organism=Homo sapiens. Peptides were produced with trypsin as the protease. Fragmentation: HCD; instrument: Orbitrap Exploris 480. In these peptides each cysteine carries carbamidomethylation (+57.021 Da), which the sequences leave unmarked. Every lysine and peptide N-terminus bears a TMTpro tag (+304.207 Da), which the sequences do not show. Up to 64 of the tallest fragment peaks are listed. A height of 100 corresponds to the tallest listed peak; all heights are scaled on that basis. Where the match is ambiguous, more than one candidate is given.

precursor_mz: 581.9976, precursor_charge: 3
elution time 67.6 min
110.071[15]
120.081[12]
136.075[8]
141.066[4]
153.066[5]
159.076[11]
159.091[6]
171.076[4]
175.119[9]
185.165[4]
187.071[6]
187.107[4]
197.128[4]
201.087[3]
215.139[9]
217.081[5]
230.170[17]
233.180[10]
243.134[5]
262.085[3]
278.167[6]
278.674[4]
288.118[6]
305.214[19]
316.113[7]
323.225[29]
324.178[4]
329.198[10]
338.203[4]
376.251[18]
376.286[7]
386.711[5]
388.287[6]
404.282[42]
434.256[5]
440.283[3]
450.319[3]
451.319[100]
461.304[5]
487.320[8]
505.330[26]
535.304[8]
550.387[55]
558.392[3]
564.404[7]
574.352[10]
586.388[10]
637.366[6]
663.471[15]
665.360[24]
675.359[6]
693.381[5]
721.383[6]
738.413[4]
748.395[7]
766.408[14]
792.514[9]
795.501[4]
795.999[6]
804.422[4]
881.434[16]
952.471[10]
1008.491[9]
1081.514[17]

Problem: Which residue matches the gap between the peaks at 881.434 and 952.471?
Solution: The residue matching the gap of 71.037 is alanine (A), residue mass 71.037.

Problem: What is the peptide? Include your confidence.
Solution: VTCTN(deam)AELVK
Assignment confidence: near certain

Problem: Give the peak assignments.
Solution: 159.076 -> int(N(deam)A-28); 187.071 -> int(N(deam)A); 201.087 -> int(AE); 215.139 -> int(EL-28); 217.081 -> int(TN(deam)); 243.134 -> int(EL); 262.085 -> int(TC); 288.118 -> int(TN(deam)A); 305.214 -> intact tag; 316.113 -> int(N(deam)AE); 376.286 -> a1; 404.282 -> b1; 451.319 -> y1; 487.320 -> b2-18; 505.330 -> b2; 550.387 -> y2; 637.366 -> a3; 663.471 -> y3; 665.360 -> b3; 738.413 -> a4; 748.395 -> b4-18; 766.408 -> b4; 792.514 -> y4; 881.434 -> b5; 952.471 -> b6; 1081.514 -> b7